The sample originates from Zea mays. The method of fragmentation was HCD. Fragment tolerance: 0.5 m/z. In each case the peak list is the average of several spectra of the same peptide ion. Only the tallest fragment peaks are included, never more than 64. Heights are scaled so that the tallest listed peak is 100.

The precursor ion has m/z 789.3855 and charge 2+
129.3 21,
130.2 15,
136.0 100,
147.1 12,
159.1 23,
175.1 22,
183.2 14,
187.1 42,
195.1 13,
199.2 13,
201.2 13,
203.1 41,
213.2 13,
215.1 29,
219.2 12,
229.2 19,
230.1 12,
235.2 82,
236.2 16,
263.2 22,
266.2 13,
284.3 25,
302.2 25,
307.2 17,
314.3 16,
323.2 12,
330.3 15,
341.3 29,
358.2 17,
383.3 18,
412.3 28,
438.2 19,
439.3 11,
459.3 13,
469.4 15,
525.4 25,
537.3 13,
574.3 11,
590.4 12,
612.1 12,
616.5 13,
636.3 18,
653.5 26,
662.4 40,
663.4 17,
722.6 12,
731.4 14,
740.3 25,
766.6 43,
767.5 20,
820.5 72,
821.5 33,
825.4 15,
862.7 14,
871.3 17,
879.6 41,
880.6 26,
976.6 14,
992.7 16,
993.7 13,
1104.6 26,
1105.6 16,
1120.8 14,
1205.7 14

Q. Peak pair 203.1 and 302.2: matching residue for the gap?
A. Between the peaks lies a gap of 99.1, matching valine (V), for which the residue mass is 99.1.

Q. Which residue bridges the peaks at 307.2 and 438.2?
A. The gap amounts to 131.0; the matching residue is methionine (M) at residue mass 131.0.

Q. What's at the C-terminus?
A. K, lysine.

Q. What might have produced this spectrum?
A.
1) MAVATGAGVPWVMC(+57.02)K: almost certain, 99%

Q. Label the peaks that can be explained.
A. y1 147.1, imm W 159.1, a2 175.1, b2 203.1, b3-H2O 284.3, b3 302.2, y2 307.2, y3 438.2, y4 537.3, b9-H2O 740.3, y6 820.5, y6 isotope 821.5, y8 976.6, y10 1104.6, y10 isotope 1105.6, y11 1205.7

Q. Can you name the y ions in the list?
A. y1, y2, y3, y4, y6, y8, y10 and y11.

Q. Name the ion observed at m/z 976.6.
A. The signal at m/z 976.6 is annotated y8: the last 8 residues (GVPWVMCK), charge 1+.

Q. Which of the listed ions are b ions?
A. b2 and b3.